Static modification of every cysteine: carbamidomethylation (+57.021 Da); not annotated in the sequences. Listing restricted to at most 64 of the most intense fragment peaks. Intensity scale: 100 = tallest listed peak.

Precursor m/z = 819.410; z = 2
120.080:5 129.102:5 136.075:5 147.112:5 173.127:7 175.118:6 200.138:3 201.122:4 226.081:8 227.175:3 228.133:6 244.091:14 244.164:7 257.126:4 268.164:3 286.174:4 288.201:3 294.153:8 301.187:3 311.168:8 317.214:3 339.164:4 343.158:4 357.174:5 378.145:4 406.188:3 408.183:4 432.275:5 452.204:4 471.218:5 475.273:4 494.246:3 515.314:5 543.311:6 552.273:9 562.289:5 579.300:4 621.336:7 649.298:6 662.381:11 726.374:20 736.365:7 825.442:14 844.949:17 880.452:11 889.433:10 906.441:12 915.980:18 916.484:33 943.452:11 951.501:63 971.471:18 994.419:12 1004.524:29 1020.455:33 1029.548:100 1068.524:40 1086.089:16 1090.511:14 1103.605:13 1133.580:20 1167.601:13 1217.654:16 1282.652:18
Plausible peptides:
* ENINVNEVFM(+15.99)TIAK, probability 99%
Modified residues: oxidation on M10 | Backbone bonds with an ion: 8 of 13 | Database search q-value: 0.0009 | Order taken from the database: E1-N2, N6-E7, F9-M10, T11-A13
Fragment assignments: y1 = 147.112, y4 = 432.275, y6 = 726.374, y7 = 825.442, y9 = 1068.524, y10 = 1167.601, b2 = 244.091, b3 = 357.174, b4 = 471.218, y1-H2O = 129.102, y2-H2O = 200.138, y2-NH3 = 201.122, y5-CH4SO = 515.314, y5-NH3 = 562.289, y6-CH4SO = 662.381, y10-CH4SO = 1103.605, b2-H2O = 226.081, b3-H2O = 339.164, b5-H2O = 552.273, internal-TIA-H2O = 268.164, internal-TIA = 286.174, internal-VNE = 343.158, imm(F) = 120.080

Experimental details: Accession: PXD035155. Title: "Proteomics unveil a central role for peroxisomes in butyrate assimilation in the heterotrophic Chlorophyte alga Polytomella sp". The material is from Polytomella sp. SAG 198.80. The sample: strain: SAG 198.80; material: cells; medium: HAP medium with acetate (1 gC/L); time: exponential growth phase. Proteolysis was carried out with trypsin. Source instrument: Q Exactive HF.